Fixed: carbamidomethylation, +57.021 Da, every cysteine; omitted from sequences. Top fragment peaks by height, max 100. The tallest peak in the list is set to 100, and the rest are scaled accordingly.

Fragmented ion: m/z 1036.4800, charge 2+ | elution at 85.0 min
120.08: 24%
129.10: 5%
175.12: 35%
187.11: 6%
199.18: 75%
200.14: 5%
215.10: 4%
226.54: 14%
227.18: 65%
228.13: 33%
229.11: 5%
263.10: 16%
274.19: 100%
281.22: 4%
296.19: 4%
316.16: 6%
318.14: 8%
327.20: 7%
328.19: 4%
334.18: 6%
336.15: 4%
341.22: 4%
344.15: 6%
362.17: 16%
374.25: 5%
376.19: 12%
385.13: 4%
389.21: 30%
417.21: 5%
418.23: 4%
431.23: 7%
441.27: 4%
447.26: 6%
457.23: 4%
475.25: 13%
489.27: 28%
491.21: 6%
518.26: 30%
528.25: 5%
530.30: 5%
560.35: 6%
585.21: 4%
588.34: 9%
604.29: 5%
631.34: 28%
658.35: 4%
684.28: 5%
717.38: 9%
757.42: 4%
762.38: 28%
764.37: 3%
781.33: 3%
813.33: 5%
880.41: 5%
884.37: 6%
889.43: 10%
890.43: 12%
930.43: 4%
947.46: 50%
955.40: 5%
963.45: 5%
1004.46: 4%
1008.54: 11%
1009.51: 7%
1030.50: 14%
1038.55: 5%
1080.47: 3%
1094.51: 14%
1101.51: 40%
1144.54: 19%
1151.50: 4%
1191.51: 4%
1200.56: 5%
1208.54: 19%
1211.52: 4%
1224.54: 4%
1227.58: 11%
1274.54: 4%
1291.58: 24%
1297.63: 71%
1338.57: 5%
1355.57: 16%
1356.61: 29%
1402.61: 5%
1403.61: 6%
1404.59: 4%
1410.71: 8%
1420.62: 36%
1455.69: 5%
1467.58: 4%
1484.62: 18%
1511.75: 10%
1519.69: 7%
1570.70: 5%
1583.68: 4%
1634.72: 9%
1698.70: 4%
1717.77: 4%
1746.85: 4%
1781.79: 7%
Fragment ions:
175.12 → y1
274.19 → y2
389.21 → y3
518.26 → y4
631.34 → y5
762.38 → y6
890.43 → y7
947.46 → y8
1094.51 → y9
1208.54 → y10
1355.57 → y11
1484.62 → y12
1583.68 → y13
1698.70 → y14
227.18 → b2
374.25 → b3
489.27 → b4
588.34 → b5
717.38 → b6
930.43 → y8-NH3
1030.50 → y9-CH4SO
1144.54 → y10-CH4SO
1191.51 → y10-NH3
1291.58 → y11-CH4SO
1420.62 → y12-CH4SO
1467.58 → y12-NH3
1519.69 → y13-CH4SO
1634.72 → y14-CH4SO
1781.79 → y15-CH4SO
199.18 → a2
187.11 → int(DV-CO)
215.10 → int(DV)
263.10 → int(FD)
344.15 → int(DVE)
362.17 → int(FDV)
457.23 → int(LEDV)
475.25 → int(IFDV)
120.08 → imm(F)
Peptide matches: {"LIFDVEM(+15.99)NM(+15.99)GQMLEDVR": "confident, 99%"}
Matched intensity: 62% | Cleavages seen: 15 of 16 | Protein match: 2-oxoacid:ferredoxin oxidoreductase, alpha subunit (Ferpe_0349, H9UAE7) | Order not fixed by the main ion series: none
Likely interfering peptide: VQVSFTLPVPDGDEAVEAAK, 2+, precursor 1036.53. Ions: b2 228.13, b3 327.20, y4 418.23, y9 889.43, y10 1004.46, y11 1101.51, y13 1297.63, y14 1410.71, y15 1511.75

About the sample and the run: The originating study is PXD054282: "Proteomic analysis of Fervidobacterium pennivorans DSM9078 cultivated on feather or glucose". The biological material was derived from Fervidobacterium pennivorans DSM 9078. Sample details: strain: DSM 9078; genome: CP003260. Protease for the digest: trypsin. Spectra from Orbitrap Exploris 480.